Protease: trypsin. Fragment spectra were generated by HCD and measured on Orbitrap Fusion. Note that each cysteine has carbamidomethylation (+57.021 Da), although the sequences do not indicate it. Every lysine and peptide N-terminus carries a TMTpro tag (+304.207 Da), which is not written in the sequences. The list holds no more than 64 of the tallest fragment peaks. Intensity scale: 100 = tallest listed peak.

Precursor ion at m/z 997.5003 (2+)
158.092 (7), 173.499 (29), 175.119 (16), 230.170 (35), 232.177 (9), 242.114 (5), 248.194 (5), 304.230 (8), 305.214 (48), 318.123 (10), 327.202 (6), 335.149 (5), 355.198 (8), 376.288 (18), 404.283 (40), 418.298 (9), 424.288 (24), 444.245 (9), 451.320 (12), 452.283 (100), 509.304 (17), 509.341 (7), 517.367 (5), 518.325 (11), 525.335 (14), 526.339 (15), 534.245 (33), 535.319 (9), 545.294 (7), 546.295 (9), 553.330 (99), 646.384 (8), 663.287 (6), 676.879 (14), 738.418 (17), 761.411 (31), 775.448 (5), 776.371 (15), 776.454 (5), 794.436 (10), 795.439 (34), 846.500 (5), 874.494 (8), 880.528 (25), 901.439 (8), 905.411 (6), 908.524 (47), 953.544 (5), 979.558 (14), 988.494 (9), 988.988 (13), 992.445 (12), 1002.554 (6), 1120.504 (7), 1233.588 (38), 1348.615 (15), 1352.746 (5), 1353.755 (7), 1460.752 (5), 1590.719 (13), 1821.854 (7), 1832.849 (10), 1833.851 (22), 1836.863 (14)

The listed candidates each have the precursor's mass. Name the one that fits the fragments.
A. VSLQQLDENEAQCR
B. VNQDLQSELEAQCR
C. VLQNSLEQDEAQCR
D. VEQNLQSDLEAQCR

The answer is VNQDLQSELEAQCR, option B.

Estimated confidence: 99%
Ion assignments:
| m/z | ion |
|---|---|
| 175.119 | y1 |
| 335.149 | y2 |
| 534.245 | y4 |
| 663.287 | y5 |
| 776.371 | y6 |
| 905.411 | y7 |
| 992.445 | y8 |
| 1120.504 | y9 |
| 1233.588 | y10 |
| 1348.615 | y11 |
| 1590.719 | y13 |
| 404.283 | b1 |
| 518.325 | b2 |
| 646.384 | b3 |
| 761.411 | b4 |
| 874.494 | b5 |
| 1002.554 | b6 |
| 1460.752 | b10 |
| 158.092 | y1-NH3 |
| 318.123 | y2-NH3 |
| 376.288 | a1 |
| 846.500 | a5 |
| 988.494 | parent-H2O++ |
| 988.988 | parent-NH3++ |
| 305.214 | tag ion |